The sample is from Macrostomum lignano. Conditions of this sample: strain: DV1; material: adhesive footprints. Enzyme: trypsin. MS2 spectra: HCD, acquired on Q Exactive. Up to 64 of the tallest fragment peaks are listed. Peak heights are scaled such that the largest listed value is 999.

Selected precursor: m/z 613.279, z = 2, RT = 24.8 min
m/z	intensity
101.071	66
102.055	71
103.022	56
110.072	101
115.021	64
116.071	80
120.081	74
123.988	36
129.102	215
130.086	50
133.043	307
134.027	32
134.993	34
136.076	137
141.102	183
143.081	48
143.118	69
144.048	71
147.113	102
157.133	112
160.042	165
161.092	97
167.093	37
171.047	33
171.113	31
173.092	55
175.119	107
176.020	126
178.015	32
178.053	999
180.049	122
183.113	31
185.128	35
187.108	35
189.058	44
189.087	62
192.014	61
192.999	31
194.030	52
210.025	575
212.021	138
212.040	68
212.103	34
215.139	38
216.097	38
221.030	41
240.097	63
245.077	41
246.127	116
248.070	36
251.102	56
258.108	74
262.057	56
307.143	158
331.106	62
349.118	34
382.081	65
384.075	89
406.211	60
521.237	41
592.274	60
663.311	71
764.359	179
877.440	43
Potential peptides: {"TSC(+57.02)LTAADVC(+57.02)K": "99%"}
PTMs: carbamidomethylation on C3 and carbamidomethylation on C10
Chemical formula: C48H84N14O19S2
Theoretical neutral mass: 1224.5479 Da
Intensity explained: 24%
Residues the ladder does not order: T1-S2
Peaks accounted for:
  129.102 y1-H2O
  130.086 y1-NH3
  133.043 immonium C(cam)
  147.113 y1
  161.092 a2
  189.087 b2
  307.143 y2
  331.106 b3-H2O
  349.118 b3
  406.211 y3
  521.237 y4
  592.274 y5
  663.311 y6
  764.359 y7
  877.440 y8